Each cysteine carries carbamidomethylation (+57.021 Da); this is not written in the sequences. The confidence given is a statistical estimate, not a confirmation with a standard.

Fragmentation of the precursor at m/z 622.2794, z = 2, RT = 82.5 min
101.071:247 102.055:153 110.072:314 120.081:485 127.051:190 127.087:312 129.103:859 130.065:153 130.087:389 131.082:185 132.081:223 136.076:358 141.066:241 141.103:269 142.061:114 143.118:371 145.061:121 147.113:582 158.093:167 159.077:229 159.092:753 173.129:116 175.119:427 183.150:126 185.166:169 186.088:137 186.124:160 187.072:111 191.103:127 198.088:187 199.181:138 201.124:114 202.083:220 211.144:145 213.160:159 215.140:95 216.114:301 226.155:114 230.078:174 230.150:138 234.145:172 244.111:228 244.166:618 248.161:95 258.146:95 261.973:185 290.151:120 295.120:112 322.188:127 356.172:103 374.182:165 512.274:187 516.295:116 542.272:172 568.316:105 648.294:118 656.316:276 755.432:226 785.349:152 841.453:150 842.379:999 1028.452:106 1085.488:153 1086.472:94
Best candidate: GTGWGENGYFR (near certain)
Modified residues: none
Elemental formula: C56H74N16O17
Mass error: +2.0 ppm
Backbone bonds with an ion: 8 of 10
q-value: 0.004
Taxon: Homo sapiens
Observed mass: 1242.544 Da
Peaks accounted for:
y7	842.379
imm. W	159.092
imm. F	120.081
y1	175.119
imm. Y	136.076
y5	656.316
b2-H2O	141.066
b2	159.077
b3-H2O	198.088
a2	131.082
y4	542.272
y1-NH3	158.093
imm. E	102.055
y9	1085.488
y6	785.349
y2	322.188
y8	1028.452

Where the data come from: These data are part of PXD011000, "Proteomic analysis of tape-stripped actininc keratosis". Sampled organism(s): Homo sapiens. Proteins were subjected to digestion with trypsin. MS/MS on Q Exactive, fragmentation by HCD.